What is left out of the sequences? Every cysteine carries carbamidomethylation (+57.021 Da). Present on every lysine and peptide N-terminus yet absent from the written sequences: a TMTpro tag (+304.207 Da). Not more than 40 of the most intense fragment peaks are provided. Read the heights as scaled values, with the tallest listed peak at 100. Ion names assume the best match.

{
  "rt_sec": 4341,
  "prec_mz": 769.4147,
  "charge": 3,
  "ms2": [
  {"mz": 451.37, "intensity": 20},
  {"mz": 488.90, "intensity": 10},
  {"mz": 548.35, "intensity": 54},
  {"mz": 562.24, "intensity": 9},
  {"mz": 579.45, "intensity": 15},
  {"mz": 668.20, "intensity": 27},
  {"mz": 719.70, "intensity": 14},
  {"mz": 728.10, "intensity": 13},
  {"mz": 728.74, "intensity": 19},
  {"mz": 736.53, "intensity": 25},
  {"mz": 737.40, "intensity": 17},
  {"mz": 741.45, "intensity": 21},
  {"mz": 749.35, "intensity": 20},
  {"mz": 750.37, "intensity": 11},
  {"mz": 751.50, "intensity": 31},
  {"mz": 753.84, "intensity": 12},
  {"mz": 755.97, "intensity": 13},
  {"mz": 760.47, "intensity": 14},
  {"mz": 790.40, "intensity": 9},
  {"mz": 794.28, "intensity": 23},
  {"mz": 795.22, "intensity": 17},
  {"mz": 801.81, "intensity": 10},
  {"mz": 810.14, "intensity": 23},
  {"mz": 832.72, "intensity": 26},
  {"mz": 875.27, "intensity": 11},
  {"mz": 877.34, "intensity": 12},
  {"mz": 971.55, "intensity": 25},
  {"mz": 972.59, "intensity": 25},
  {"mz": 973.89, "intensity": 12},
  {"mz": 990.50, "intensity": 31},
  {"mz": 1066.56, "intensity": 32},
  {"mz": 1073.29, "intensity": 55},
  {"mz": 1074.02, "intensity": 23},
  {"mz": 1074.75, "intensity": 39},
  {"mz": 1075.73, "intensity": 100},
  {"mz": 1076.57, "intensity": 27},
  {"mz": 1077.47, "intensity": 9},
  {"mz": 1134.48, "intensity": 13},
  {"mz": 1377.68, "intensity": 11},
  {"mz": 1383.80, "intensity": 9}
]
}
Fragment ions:
488.90: b6²⁺
548.35: a3
668.20: b9²⁺
736.53: b11-H2O²⁺
801.81: y13²⁺
877.34: b13²⁺
971.55: y8
1066.56: b16²⁺
1075.73: b7
1076.57: b7 isotope
Proposed peptide: AEAERDVLFPGYTHLQR (fairly high, 85%) / anything else (very low, 15%)
Modifications: only the fixed ones
Calculated mass: 2305.2140 Da
Matched intensity: 36%
Cleavages seen: 6 of 16
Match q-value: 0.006
Protein: Argininosuccinate lyase (Asl, Q91YI0)
Position in protein: 147-163
Protein's organism: Mus musculus

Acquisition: Taxon: Mus musculus. Recorded for this sample: material: liver; mixed channels: liver from 8 mouse strains (129S1/SvImJ, A/J, C57BL/6J, CAST/EiJ, NOD/ShiLtJ, NZO/HlLtJ, PWK/PhJ, WSB/EiJ). Protein digestion was performed with trypsin. Mass spectrometer Orbitrap Eclipse, fragmentation CID. Fragment tolerance: 0.5 m/z.